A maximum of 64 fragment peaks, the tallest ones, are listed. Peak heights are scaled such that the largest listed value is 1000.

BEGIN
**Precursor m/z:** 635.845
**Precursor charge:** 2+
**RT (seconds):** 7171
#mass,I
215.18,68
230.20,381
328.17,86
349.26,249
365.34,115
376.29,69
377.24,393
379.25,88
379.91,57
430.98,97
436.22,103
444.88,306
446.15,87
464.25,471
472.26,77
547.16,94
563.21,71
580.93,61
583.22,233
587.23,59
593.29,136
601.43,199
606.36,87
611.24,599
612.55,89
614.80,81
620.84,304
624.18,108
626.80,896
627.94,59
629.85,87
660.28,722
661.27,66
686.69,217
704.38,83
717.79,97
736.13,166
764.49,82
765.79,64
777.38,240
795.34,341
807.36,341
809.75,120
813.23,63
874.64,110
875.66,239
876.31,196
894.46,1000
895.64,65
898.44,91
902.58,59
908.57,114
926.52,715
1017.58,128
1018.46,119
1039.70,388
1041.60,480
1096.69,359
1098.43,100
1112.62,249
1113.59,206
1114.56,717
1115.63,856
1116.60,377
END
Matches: {"[TMT6plex]-FSFPSMIGR": "high, 99%"}
Modifications: a TMT 6/10/11-plex tag on the N-terminus
Calculated mass: 1269.6743 Da
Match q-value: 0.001
Observed mass: 1269.675 Da
Order taken from the database: none
Marked peaks:
215.18 → y2-17
328.17 → y3-17
349.26 → a1
377.24 → b1
436.22 → a2
446.15 → b2-18
464.25 → b2
563.21 → y5
583.22 → a3
593.29 → b3-18
611.24 → b3
626.80 → precursor-18(2+)
660.28 → y6
661.27 → y6 M+1
777.38 → b5-18
795.34 → b5
807.36 → y7
894.46 → y8
895.64 → y8 M+1
908.57 → b6-18
926.52 → b6
1039.70 → b7
1096.69 → b8

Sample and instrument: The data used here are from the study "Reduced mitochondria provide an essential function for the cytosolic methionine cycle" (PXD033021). The sample was obtained from Paratrimastix pyriformis. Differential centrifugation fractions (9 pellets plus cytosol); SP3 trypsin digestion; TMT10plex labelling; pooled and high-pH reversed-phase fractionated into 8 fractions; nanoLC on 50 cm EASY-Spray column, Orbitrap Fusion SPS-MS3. Sample details: material: cells; tmt channels: differential centrifugation subcellular fractions (LOPIT). Peptides were generated by digestion with trypsin. The peptide ions were fragmented by CID; the mass spectrometer was Orbitrap Fusion. Fragment masses are of low resolution, good to about 0.5 m/z.